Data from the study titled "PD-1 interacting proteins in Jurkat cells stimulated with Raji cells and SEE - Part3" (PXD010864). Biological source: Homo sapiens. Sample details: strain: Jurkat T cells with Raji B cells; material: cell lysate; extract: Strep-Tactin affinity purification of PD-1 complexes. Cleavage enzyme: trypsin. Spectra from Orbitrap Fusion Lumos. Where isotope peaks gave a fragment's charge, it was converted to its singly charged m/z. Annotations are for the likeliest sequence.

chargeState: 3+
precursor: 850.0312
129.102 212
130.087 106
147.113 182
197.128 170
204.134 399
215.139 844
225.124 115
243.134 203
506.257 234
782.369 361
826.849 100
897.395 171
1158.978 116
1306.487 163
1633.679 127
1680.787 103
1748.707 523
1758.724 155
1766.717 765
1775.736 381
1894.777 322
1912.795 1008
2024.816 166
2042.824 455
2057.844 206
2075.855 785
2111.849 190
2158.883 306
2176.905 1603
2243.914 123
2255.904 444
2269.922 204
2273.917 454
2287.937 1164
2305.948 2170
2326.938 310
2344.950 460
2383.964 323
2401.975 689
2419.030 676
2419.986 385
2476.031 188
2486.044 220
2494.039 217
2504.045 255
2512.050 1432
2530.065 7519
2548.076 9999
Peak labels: 147.113 is y1+ | 204.134 is y2+ | 506.257 is y6+ | 782.369 is y8+ | 897.395 is y9+ | 1775.736 is y17+ | 1912.795 is y18+ | 2075.855 is y19+ | 2176.905 is y20+ | 2305.948 is y21+ | 2419.030 is y22+ | 243.134 is b2+ | 1766.717 is b15+ | 2042.824 is b17+ | 2273.917 is b20+ | 2344.950 is b21+ | 2401.975 is b22+ | 129.102 is y1-H2O+ | 130.087 is y1-NH3+ | 1758.724 is y17-NH3+ | 1894.777 is y18-H2O+ | 2057.844 is y19-H2O+ | 2158.883 is y20-H2O+ | 2287.937 is y21-H2O+ | 225.124 is b2-H2O+ | 1633.679 is b14-H2O+ | 1748.707 is b15-H2O+ | 2024.816 is b17-H2O+ | 2111.849 is b18-H2O+ | 2255.904 is b20-H2O+ | 2326.938 is b21-H2O+ | 2383.964 is b22-H2O+ | 215.139 is a2+ | 2548.076 is precursor+
Top hit: EIETYHNLLEGGQEDFESSGAGK and a calcium ion in place of two protons (+37.947 Da), position not fixed by the fragments (90%)
Measured neutral mass: 2547.072 Da